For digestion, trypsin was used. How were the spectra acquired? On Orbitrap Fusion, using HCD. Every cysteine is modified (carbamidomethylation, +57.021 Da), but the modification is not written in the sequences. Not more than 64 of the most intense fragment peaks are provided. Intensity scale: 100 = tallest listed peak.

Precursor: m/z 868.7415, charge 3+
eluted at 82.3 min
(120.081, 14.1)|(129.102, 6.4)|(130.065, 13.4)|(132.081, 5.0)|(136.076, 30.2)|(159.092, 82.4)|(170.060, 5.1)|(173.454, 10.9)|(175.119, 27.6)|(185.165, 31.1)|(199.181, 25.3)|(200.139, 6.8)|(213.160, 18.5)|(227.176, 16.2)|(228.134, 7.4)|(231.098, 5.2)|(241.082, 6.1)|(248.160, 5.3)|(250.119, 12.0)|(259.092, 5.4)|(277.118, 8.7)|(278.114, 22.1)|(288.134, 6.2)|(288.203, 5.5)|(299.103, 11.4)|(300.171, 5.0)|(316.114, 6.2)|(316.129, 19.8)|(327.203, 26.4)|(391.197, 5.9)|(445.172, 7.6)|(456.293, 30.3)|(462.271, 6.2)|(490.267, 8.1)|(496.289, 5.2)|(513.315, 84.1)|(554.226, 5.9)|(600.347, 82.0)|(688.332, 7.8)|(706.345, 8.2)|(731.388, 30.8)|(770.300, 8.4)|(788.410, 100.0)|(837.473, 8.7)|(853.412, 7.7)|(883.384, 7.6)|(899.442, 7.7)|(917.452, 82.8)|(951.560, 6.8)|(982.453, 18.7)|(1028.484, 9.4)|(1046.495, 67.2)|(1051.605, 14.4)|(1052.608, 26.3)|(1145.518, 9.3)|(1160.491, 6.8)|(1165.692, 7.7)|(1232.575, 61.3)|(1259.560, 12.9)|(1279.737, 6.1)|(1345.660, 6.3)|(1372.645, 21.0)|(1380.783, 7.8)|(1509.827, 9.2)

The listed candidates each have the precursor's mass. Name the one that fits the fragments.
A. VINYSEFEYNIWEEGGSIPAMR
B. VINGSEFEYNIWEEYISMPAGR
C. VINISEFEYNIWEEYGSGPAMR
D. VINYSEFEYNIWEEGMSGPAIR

D = VINYSEFEYNIWEEGMSGPAIR.

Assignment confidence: confident, 99%
Annotation:
120.081,immonium F
136.076,immonium Y
159.092,immonium W
175.119,y1
185.165,a2
200.139,int(IN-CO)
213.160,b2
228.134,int(IN)
231.098,int(EE-CO)
241.082,int(EE-H2O)
250.119,int(NY-CO)
259.092,int(EE)
277.118,int(EF)
278.114,int(NY)
288.134,int(WE-CO)
288.203,y2
300.171,int(IW)
316.114,int(EEG)
316.129,int(WE)
327.203,b3
391.197,int(INY)
445.172,int(WEE)
456.293,y4
462.271,a4
490.267,b4
496.289,y5-NH3
513.315,y5
554.226,int(FEYN)
600.347,y6
688.332,b6-H2O
706.345,b6
731.388,y7
788.410,y8
853.412,b7
899.442,y9-H2O
917.452,y9
982.453,b8
1028.484,y10-H2O
1046.495,y10
1145.518,b9
1232.575,y11
1259.560,b10
1345.660,y12
1372.645,b11